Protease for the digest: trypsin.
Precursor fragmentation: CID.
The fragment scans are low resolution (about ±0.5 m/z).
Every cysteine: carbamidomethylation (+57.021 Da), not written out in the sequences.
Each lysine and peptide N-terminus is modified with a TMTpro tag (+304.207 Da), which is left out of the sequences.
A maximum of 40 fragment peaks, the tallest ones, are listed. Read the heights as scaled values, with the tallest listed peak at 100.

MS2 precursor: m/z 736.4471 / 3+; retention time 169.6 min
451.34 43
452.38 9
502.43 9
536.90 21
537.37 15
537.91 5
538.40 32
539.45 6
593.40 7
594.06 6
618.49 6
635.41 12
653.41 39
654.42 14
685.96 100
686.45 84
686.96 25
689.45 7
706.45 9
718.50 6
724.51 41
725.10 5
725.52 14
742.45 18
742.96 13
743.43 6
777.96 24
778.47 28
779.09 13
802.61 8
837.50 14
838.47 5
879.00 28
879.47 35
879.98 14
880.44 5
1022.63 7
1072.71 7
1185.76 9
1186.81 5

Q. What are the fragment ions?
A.
451.34,y1
538.40,y2
653.41,y3
724.51,y4
837.50,y5
1022.63,y7
618.49,b3
689.45,b4
802.61,b5
1072.71,b8
536.90,b8(2+)
1185.76,b9
593.40,b9(2+)
685.96,b11(2+)
742.45,b12(2+)
778.47,b13(2+)
879.47,b15(2+)
635.41,y3-H2O
706.45,y4-H2O
452.38,y1+i
539.45,y2+i
654.42,y3+i
838.47,y5+i
1186.81,b9+i

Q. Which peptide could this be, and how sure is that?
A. SLLALGNVINALADSK (prob. 0.99)

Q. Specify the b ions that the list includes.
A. b3, b4, b5, b8, b9, b11, b12, b13 and b15.

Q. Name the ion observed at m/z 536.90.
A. What appears at m/z 536.90 is b8(2+), namely the first 8 residues (SLLALGNV), charge 2+.

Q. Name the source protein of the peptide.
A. Kinesin-like protein KIF18A (KIF18A, Q8NI77), residues 284 to 299.

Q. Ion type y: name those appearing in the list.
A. y1, y2, y3, y4, y5 and y7.